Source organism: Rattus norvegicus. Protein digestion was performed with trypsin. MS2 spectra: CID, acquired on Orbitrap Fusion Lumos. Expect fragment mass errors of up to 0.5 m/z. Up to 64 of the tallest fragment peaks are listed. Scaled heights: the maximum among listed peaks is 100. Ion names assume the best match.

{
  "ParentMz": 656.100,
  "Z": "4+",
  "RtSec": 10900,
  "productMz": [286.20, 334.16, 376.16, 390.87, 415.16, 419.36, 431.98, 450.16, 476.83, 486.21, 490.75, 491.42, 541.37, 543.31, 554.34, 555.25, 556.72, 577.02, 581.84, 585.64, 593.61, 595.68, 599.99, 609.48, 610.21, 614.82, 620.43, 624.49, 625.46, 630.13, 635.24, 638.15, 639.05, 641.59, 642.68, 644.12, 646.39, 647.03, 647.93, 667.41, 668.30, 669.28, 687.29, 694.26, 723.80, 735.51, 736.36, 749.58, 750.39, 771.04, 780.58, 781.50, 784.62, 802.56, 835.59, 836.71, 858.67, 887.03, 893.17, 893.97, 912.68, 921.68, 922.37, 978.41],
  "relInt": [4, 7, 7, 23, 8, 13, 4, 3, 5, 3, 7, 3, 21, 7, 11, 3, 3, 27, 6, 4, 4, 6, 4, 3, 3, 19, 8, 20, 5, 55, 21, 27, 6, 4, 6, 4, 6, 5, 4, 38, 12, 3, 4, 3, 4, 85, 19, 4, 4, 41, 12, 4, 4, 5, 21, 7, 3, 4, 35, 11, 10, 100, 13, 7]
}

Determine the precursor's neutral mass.
Taking the proton mass 1.00728 off the m/z and then multiplying by 4 gives 2620.371 Da.

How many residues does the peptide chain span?
Residues: 23.

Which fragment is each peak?
630.13 [y11++]; 735.51 [y13++ +PN]; 771.04 [y14++ +A]; 835.59 [y15++ +E]; 893.17 [y16++ +D]; 921.68 [y17++ +G]; 614.82 [y17+++]; 554.34 [b4]; 667.41 [b5 +L]; 780.58 [b6 +L]; 419.36 [b7++ +G]; 541.37 [b9++ +DE]; 577.02 [b10++ +A]; 912.68 [y17-H2O++ or b16++]; 555.25 [b4 isotope]; 668.30 [b5 isotope]; 781.50 [b6 isotope]

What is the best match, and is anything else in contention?
  [TMT6plex]-PGGLLLGDEAPNFEANTTIGHIR, 0.99

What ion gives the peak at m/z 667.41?
What appears at m/z 667.41 is b5, namely the first 5 residues (PGGLL), charge 1+.